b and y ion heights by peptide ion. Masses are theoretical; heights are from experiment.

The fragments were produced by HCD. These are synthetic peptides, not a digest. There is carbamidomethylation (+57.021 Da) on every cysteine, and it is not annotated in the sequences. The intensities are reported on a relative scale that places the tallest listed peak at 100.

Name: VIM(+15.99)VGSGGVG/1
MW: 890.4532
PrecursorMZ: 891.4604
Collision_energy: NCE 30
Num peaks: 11
213.16 9 b2
289.15 2 y4
360.20 100 b3
433.20 6 y6
459.26 10 b4
516.29 12 b5
532.27 16 y7
603.32 6 b6
679.31 8 y8
717.36 15 b8
816.43 4 b9

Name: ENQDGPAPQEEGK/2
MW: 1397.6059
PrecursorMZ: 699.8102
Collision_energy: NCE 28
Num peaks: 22
147.11 2 y1
204.13 14 y2
244.09 10 b2
333.18 9 y3
372.15 6 b3
428.21 3 y8 2+
456.72 2 y9 2+
462.22 11 y4
487.18 5 b4
544.20 3 b5
578.27 10 y11 2+
590.28 3 y5
635.29 3 y12 2+
687.33 100 y6
712.29 7 b7
758.37 5 y7
855.42 33 y8
912.44 41 y9
937.40 1 b9
1027.47 26 y10
1155.53 4 y11
1195.49 1 b11

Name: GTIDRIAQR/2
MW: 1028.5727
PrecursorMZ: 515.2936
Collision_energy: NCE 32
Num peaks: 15
159.08 10 b2
175.12 68 y1
303.18 9 y2
322.20 100 y5 2+
374.21 18 y3
379.72 5 y6 2+
387.19 3 b4
436.26 5 y7 2+
486.78 3 y8 2+
487.30 29 y4
543.29 14 b5
643.40 2 y5
656.37 7 b6
727.41 21 b7
855.47 49 b8

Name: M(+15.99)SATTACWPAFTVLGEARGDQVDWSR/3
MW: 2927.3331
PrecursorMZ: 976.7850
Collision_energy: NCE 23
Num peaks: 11
235.07 38 b2
306.11 23 b3
407.16 15 b4
448.23 8 y3
1002.50 100 y18 2+
1095.54 46 y19 2+
1175.56 69 y20 2+
1211.07 46 y21 2+
1261.60 38 y22 2+
1312.12 38 y23 2+
1347.64 15 y24 2+

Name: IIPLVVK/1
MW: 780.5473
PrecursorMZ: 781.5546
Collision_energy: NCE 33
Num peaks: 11
147.11 4 y1
227.18 8 b2
246.18 11 y2
324.23 11 b3
345.25 15 y3
437.31 9 b4
458.33 3 y4
536.38 11 b5
555.39 100 y5
635.45 4 b6
668.47 4 y6

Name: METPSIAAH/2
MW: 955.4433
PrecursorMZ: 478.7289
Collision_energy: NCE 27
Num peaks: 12
156.08 70 y1
227.11 15 y2
261.09 89 b2
298.16 34 y6 2+
348.69 27 y7 2+
362.14 30 b3
411.24 7 y4
498.27 19 y5
595.32 100 y6
696.37 60 y7
730.34 1 b7
825.41 16 y8

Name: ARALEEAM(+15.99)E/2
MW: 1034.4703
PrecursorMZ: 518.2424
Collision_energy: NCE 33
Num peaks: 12
148.06 19 y1
228.15 4 b2
295.10 27 y2
299.18 2 b3
335.68 5 b6 2+
366.13 4 y3
371.20 6 b7 2+
412.27 10 b4
541.31 27 b5
670.35 78 b6
741.39 100 b7
888.42 16 b8

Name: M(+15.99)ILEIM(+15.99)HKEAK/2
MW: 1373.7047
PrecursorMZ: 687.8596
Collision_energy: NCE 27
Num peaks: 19
147.11 20 y1
218.15 53 y2
261.13 75 b2
347.19 22 y3
374.21 68 b3
475.29 20 y4
503.25 39 b4
557.80 52 y9 2+
579.29 9 b9 2+
612.35 31 y5
614.34 7 y10 2+
614.81 22 b10 2+
616.34 6 b5
759.38 36 y6
872.47 39 y7
1001.51 78 y8
1028.53 10 b8
1114.59 100 y9
1157.57 18 b9

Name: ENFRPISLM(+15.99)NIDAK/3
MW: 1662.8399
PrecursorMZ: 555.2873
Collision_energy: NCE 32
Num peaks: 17
147.11 49 y1
218.15 100 y2
244.09 15 b2
333.18 51 y3
410.72 7 y7 2+
446.26 27 y4
547.26 6 b4
560.30 72 y5
637.35 18 y11 2+
707.34 90 y6
710.88 37 y12 2+
757.40 17 b6
767.91 17 y13 2+
820.42 25 y7
844.43 38 b7
907.46 34 y8
957.52 7 b8